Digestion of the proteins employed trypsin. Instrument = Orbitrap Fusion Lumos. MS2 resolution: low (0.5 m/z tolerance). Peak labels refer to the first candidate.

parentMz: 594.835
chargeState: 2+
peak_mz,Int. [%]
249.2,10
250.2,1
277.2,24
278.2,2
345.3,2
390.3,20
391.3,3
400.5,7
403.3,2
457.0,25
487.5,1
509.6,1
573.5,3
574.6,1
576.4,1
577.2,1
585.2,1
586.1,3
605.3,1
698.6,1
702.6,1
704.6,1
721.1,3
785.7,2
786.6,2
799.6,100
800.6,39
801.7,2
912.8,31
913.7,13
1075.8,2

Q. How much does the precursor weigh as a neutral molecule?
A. Take the m/z, subtract 1.00728, multiply what remains by 2, and you get 1187.655 Da.

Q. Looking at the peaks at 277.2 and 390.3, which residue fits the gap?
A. The peaks are 113.1 apart, matching leucine or isoleucine (L/I) with residue mass 113.1.

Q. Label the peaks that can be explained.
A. 403.3 is y3+ +LDR | 573.5 is y5+ +GI | 799.6 is y7+ +PE | 400.5 is y7++ | 912.8 is y8+ +L | 457.0 is y8++ | 277.2 is b2+ +IY | 390.3 is b3+ +L | 487.5 is b4+ +P | 786.6 is b7+ +EGI | 249.2 is a2+ | 586.1 is precursor-H2O++ | 391.3 is b3+ M+1 | 574.6 is y5+ M+1 | 800.6 is y7+ M+1 | 913.7 is y8+ M+1

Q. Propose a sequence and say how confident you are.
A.
  IYLPEGILDR (99%)

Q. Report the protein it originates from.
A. Chlorophyll a-b binding protein, chloroplastic (Lhcb5-1, D8S9D6), residues 65 to 74.

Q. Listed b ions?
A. b2, b3, b4 and b7.

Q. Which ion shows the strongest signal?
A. Peak at m/z 799.6, assigned y7+: the last 7 residues (PEGILDR), charge 1+.

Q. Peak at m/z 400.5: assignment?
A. What appears at m/z 400.5 is y7++, namely the last 7 residues (PEGILDR), charge 2+.